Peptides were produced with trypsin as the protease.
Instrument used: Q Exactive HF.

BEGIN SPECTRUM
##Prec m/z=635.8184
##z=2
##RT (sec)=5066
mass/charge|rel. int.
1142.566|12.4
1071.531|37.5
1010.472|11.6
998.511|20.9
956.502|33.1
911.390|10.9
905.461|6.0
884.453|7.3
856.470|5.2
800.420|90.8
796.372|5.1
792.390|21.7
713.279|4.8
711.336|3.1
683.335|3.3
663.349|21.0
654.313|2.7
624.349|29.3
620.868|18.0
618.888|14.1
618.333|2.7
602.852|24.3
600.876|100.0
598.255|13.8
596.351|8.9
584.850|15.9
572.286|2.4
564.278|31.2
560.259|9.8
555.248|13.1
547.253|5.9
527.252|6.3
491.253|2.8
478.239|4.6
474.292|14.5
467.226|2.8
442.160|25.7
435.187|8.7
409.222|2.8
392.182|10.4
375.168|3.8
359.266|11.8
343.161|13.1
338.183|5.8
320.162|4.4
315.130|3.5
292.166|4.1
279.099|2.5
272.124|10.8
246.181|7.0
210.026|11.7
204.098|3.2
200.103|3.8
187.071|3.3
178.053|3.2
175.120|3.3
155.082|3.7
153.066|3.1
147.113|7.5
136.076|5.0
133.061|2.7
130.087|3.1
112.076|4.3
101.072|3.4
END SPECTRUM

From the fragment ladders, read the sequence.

Precursor m/z 635.8184 at 2+ works out to 1269.622 Da neutral mass.

y-ion series, C-terminus onward, starting at 19.018 (water plus a proton):
y1 147.113: +128.095 = K
y2 246.181: +99.068 = V
y3 359.266: +113.085 = L/I
y4 474.292: +115.026 = D
y6 800.420: +326.128 = tentatively Y + Y
y 956.502: +156.082 = a gap consistent with R, or G + V
y 1071.531: +115.029 = D
y 1142.566: +71.035 = A
From the last y ion to the intact peptide (MH+): 128.06 = a gap consistent with Q, or A + G

b ladder, starting at 1.007 for a proton, read from the N-terminus:
b 200.103: +199.096 = a gap consistent with A + Q
b 315.130: +115.027 = D

Reading, N- to C-terminus: <128.06>AD<156.082><326.128>DLVK (unresolved stretches are given as masses). Each L may be isoleucine.

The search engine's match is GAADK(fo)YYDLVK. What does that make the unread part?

128.06: GA, 128.059 by calculation
156.082: K(fo), 156.090 by calculation
326.128: YY, 326.127 by calculation
Its calculated mass is 1269.624 Da, and the precursor gives 1269.622.

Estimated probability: 90%
Marked peaks: 101.072 a(2)+; 130.087 y(1)-NH3+; 136.076 immonium Y; 147.113 y(1)+; 200.103 b(3)+; 246.181 y(2)+; 315.130 b(4)+; 343.161 ADK(fo) internal; 359.266 y(3)+; 392.182 YDL internal; 435.187 DK(fo)Y internal; 442.160 YYD internal; 474.292 y(4)+; 491.253 YDLV internal; 555.248 YYDL internal; 598.255 DK(fo)YY internal; 800.420 y(6)+; 956.502 y(7)+; 1071.531 y(8)+; 1142.566 y(9)+